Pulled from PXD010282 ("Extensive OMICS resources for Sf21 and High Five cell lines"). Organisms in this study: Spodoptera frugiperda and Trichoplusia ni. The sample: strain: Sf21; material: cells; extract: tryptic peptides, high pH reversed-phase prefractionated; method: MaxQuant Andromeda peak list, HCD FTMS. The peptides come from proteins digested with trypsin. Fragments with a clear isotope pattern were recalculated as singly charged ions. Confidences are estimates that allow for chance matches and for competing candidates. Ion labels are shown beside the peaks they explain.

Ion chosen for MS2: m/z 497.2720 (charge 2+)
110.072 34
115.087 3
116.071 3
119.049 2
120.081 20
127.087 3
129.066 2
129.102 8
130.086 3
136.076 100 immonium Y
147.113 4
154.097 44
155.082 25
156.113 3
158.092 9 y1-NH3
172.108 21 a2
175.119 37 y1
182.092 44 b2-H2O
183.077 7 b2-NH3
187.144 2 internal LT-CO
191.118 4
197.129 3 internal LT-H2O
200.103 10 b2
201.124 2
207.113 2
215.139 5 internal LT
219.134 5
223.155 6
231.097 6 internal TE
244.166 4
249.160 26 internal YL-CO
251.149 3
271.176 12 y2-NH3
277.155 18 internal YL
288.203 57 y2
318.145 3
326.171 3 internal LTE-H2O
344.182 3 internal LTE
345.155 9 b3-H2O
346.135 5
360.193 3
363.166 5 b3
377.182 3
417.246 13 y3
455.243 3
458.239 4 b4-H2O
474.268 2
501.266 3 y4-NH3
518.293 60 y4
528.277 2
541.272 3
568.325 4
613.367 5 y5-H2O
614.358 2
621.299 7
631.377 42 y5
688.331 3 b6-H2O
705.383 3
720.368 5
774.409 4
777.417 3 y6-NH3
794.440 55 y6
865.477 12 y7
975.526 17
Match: QAYLTELR
Est. probability: 99%
Molecular formula: C44H72N12O14 | Explained intensity: 70% | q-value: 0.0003